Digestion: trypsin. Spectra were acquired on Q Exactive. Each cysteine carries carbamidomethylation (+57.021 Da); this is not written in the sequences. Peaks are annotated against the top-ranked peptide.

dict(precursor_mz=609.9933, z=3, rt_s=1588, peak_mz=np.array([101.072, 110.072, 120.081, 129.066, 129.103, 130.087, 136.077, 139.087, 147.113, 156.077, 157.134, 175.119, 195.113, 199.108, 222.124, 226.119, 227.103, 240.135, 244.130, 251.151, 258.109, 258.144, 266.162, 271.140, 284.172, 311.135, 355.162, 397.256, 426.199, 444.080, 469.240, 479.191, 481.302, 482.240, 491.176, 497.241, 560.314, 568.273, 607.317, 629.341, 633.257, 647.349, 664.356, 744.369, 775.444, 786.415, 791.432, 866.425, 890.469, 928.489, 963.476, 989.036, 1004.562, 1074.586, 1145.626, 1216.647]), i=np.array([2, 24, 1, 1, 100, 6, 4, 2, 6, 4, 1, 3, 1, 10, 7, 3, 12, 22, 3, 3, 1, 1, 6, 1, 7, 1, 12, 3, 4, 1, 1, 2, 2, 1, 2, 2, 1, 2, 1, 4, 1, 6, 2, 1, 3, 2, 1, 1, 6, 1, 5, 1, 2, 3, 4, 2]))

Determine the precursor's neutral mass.
Computed: 1826.958 Da. Method: (m/z − 1.00728) × 3.

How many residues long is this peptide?
16 amino acid residues.

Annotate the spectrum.
- 147.113: y1 +K
- 284.172: y2 +H
- 397.256: y3 +L
- 560.314: y4 +Y
- 647.349: y5 +S
- 775.444: y6 +K
- 890.469: y7 +D
- 1074.586: y9 +AL
- 1145.626: y10 +A
- 1216.647: y11 +A
- 258.144: b2 +EK
- 129.103: y1-H2O
- 130.087: y1-NH3
- 266.162: y2-H2O
- 629.341: y5-H2O
- 664.356: y12-NH3++
- 240.135: b2-H2O
- 271.140: internal QAA
- 355.162: internal PEQ
- 426.199: internal PEQA
- 568.273: internal PEQAAA
- 101.072: Imm-Q
- 110.072: Imm-H
- 136.077: Imm-Y

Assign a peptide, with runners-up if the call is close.
EKPEQAAALDKSYLHK
Posterior probability: 0.99

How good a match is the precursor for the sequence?
Calc. m/z 609.9915, error +3.0 ppm.

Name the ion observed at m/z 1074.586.
The peak at m/z 1074.586 comes from y9, that is, the last 9 residues (ALDKSYLHK), charge 1+.

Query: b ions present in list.
b2.

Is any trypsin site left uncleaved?
1 altogether: after K11.